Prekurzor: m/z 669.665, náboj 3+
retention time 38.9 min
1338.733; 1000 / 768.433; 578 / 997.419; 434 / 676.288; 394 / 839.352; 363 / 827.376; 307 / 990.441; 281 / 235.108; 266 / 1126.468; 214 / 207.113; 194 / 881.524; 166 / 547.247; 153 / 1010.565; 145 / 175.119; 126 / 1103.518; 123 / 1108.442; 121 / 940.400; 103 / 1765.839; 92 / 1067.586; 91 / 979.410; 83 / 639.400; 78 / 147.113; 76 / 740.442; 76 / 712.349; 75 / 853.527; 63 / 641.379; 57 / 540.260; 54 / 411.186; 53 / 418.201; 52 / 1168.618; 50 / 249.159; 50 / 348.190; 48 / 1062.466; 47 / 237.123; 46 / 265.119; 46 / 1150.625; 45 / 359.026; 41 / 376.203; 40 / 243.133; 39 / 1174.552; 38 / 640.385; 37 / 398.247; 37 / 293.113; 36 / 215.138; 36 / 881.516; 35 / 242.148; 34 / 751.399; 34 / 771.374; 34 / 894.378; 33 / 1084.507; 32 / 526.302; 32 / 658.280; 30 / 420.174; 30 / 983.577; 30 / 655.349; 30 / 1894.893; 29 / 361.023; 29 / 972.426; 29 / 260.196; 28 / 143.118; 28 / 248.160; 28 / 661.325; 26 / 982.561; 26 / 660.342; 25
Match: LQRLQELEGTYEENER (secure)
Modified residues: none | Chemical formula: C84H135N25O32 | Theoretical neutral mass: 2005.9705 Da | Intensity explained: 54% | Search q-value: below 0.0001
Explained peaks: y1 (175.119), y3 (418.201), y4 (547.247), y5 (676.288), y6 (839.352), y6^2 (420.174), y7 (940.400), y8 (997.419), y9 (1126.468), y14 (1765.839), b2 (242.148), b3 (398.247), b5 (639.400), b6 (768.433), b7 (881.524), b8 (1010.565), b9 (1067.586), b10 (1168.618), y4-18^2 (265.119), y5-18 (658.280), y8-18 (979.410), y9-18 (1108.442), b6-17 (751.399), b6-17^2 (376.203), b10-18 (1150.625), a6 (740.442), a7 (853.527), a8 (982.561), internal EL-28 (215.138), internal EL (243.133), internal YE (293.113)
Probable co-eluting peptide: YALYDATYETK, 2+, precursor 669.32. Ions: y1 (147.113), b2 (235.108), y2 (248.160), b3 (348.190), y6 (712.349), y7 (827.376), y8 (990.441), y9 (1103.518)

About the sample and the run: The biological material was derived from Homo sapiens. FFPE kidney sections; glomeruli laser-microdissected, heat-extracted in Tris/zwittergent, reduced (TCEP), alkylated, trypsin/LysC digested; nanoLC C18 80-min gradient, DDA on Orbitrap Exploris 480 or Q Exactive HF. Conditions of this sample: material: laser-microdissected glomeruli (FFPE kidney biopsy); clinical group: C3 glomerulonephritis. The protease here was trypsin.